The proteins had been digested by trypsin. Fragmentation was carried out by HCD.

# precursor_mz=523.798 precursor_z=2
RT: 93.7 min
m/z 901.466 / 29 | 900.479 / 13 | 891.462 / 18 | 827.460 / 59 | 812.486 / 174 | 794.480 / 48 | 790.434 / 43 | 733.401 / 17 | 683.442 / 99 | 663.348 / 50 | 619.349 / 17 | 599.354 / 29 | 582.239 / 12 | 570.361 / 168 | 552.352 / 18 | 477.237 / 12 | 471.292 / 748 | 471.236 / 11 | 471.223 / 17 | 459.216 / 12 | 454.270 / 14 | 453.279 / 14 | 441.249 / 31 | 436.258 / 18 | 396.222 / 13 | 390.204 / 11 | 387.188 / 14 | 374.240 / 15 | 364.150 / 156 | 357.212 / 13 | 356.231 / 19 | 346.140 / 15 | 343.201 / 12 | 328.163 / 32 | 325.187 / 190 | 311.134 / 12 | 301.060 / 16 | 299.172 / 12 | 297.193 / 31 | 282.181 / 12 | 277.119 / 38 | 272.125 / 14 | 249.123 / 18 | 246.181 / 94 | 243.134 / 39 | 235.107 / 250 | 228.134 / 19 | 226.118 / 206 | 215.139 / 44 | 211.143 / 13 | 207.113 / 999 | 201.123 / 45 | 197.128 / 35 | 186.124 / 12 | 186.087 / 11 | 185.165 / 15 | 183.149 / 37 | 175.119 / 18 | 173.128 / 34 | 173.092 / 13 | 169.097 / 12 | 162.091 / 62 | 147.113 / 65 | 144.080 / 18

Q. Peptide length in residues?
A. 9 amino acid residues.

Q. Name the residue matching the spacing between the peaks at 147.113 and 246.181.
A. They sit 99.068 apart, and that matches valine (V) (residue mass 99.068).

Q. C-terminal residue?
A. K, lysine.

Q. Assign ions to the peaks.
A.
m/z 147.11: y1 +K
m/z 246.18: y2 +V
m/z 374.24: y3 +Q
m/z 471.29: y4 +P
m/z 570.36: y5 +V
m/z 683.44: y6 +I
m/z 812.49: y7 +E
m/z 235.11: b2 +SF
m/z 364.15: b3 +E
m/z 477.24: b4 +I
m/z 900.48: b8
m/z 356.23: y3-H2O
m/z 357.21: y3-NH3
m/z 453.28: y4-H2O
m/z 454.27: y4-NH3
m/z 794.48: y7-H2O
m/z 346.14: b3-H2O
m/z 207.11: a2
m/z 197.13: internal VP
m/z 215.14: internal EI-CO
m/z 226.12: internal PQ
m/z 228.13: internal QV
m/z 243.13: internal EI
m/z 249.12: internal FE-CO
m/z 277.12: internal FE
m/z 325.19: internal VPQ
m/z 390.20: internal FEI

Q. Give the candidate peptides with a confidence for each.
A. SFEIVPQVK (very high, 99%)

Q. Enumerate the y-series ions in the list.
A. y1, y2, y3, y4, y5, y6 and y7.

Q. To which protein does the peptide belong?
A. Phosphate-binding protein (B9G79_10625, A0A1Z3N950, Bdellovibrio bacteriovorus), residues 280 to 288.

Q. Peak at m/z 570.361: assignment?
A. mz=570.361; ion=y5; description=the last 5 residues (VPQVK), charge 1+